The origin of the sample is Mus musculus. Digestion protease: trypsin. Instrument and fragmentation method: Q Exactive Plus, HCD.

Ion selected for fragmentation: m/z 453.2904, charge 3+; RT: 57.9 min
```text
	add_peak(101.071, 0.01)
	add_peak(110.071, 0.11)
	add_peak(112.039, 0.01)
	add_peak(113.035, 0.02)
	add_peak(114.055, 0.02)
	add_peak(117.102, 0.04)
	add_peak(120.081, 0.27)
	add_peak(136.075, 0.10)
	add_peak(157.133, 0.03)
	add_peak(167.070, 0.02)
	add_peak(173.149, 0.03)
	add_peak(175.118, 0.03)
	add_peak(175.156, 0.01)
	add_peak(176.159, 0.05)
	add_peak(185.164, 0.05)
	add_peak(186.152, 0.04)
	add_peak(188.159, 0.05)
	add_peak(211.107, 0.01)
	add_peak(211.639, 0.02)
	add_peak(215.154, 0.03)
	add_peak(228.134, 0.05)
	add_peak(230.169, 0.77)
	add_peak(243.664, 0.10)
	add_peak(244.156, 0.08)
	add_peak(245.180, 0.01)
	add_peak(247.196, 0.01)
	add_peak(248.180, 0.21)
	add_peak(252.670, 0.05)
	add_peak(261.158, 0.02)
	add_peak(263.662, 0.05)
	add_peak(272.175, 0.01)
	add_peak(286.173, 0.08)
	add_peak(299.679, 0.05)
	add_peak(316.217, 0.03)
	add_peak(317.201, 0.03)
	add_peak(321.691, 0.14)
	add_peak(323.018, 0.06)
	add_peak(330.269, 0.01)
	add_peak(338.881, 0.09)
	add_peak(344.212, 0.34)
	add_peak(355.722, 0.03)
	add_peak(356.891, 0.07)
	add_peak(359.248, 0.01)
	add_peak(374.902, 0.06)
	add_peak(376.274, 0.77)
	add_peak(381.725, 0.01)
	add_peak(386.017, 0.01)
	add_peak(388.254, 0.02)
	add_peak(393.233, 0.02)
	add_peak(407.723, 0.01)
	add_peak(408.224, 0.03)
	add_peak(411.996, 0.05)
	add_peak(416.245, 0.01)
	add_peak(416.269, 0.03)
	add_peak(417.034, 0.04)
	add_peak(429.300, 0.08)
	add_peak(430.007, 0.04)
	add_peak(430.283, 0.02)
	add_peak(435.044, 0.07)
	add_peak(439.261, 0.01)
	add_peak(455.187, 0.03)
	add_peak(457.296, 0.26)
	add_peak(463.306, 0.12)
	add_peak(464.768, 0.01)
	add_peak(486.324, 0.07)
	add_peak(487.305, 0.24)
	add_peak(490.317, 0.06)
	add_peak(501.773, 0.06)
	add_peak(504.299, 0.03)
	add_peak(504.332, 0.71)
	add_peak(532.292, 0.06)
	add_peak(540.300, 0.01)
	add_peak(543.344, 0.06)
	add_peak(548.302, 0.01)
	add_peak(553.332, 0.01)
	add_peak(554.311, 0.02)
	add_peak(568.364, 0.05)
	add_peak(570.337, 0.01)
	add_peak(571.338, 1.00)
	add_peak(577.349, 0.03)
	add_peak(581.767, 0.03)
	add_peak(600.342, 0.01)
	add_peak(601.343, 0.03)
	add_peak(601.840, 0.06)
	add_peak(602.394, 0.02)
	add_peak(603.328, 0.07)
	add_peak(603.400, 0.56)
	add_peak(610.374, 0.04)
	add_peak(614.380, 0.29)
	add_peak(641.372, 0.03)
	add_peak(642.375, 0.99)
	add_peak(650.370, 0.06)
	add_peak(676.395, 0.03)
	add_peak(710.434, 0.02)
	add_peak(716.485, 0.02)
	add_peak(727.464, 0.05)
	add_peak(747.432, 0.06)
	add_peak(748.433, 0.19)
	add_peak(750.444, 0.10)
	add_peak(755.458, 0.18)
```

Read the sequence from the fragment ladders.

Precursor at m/z 453.2904 and 3+, hence neutral mass 1356.849 Da.

Start at 19.018 (water plus a proton) and follow the y series from the C-terminus:
y1 376.274: +357.256 = K(+229.16)
y2 504.332: +128.058 = Q
y3 603.400: +99.068 = V
y4 716.485: +113.085 = L/I
Difference between MH+ and the last y ion: 641.37 = an unread stretch

b ions: N-terminus first, starting mass one proton (1.007):
b1 344.212: +343.205 = N with the terminal +229.16
b2 457.296: +113.084 = L/I
b3 571.338: +114.042 = N
b4 642.375: +71.037 = A
b5 755.458: +113.083 = L/I
Delta (MH+ - H2O - last b): 584.39 = an unread stretch

The matching peptide is [TMT6plex]-NLNAIVQK[TMT6plex]; 1356.849 Da is its calculated mass. The steps do not tell L from I, so the letters chosen there are not shown by the ladders.

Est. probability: 0.99
Ions assigned:
- Q immonium, 101.071
- int(LN), 228.134
- intact tag, 230.169
- y2-NH3++, 244.156
- y2++, 252.670
- a1+, 316.217
- b1+, 344.212
- y1-NH3+, 359.248
- y1+, 376.274
- a2+, 429.300
- b2+, 457.296
- y2-H2O+, 486.324
- y2-NH3+, 487.305
- y2+, 504.332
- a3+, 543.344
- b3-H2O+, 553.332
- b3-NH3+, 554.311
- b3+, 571.338
- y3+, 603.400
- a4+, 614.380
- b4+, 642.375
- y4+, 716.485
- a5+, 727.464
- b5+, 755.458